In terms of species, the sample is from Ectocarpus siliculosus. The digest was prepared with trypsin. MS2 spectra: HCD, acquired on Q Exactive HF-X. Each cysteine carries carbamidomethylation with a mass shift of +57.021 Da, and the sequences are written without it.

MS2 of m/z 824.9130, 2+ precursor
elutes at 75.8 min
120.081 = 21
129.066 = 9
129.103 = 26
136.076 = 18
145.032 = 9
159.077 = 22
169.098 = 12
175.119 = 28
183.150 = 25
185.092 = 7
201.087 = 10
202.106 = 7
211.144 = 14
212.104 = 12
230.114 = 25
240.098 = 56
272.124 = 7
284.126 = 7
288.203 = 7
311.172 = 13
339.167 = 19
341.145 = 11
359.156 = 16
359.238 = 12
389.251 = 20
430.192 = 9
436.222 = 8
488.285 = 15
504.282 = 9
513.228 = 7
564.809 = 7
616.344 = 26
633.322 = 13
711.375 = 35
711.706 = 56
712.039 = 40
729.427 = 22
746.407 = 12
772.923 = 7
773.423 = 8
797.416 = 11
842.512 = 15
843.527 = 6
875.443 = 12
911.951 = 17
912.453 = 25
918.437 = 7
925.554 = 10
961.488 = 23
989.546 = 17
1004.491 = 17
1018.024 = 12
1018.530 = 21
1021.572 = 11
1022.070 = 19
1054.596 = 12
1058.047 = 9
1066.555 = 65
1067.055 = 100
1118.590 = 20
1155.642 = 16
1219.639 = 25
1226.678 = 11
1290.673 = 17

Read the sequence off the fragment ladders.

The precursor, m/z 824.9130 with charge state 2+, has neutral mass 1647.811 Da.

y series, reading in from the C-terminus, initial value water plus a proton (19.018):
y1 175.119: +156.101 = R
y2 288.203: +113.084 = L/I
y3 359.238: +71.035 = A
y4 488.285: +129.047 = E
y5 616.344: +128.059 = Q
y6 729.427: +113.083 = L/I
y7 842.512: +113.085 = L/I
y8 989.546: +147.034 = M(+15.99)
y9 1118.590: +129.044 = E
y10 1219.639: +101.049 = T
y11 1290.673: +71.034 = A
Difference between MH+ and the last y ion: 358.15 = an unassigned stretch

b series, read from the N-terminus, beginning at a proton (1.007):
b2 159.077: +158.070 = a gap consistent with A + S, or G + T
b3 230.114: +71.037 = A
b4 359.156: +129.042 = E
b5 430.192: +71.036 = A

These singly charged ions give only part of the sequence: [gap 158.070]AEATEM(ox)LLQEALR. Leu and Ile weigh the same, so both are written L.

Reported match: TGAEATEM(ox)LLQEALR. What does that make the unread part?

TG accounts for the 158.070 gap (calc. 158.069).
Its calculated mass is 1647.814 Da, and the precursor gives 1647.811.

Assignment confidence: 99%
Peak identities:
* 159.077 = b2
* 175.119 = y1
* 212.104 = b3-H2O
* 230.114 = b3
* 272.124 = AEA internal
* 288.203 = y2
* 341.145 = b4-H2O
* 359.156 = b4
* 359.238 = y3
* 430.192 = b5
* 488.285 = y4
* 513.228 = b6-H2O
* 616.344 = y5
* 729.427 = y6
* 842.512 = y7
* 925.554 = y8-CH4SO
* 989.546 = y8
* 1054.596 = y9-CH4SO
* 1118.590 = y9
* 1155.642 = y10-CH4SO
* 1219.639 = y10
* 1226.678 = y11-CH4SO
* 1290.673 = y11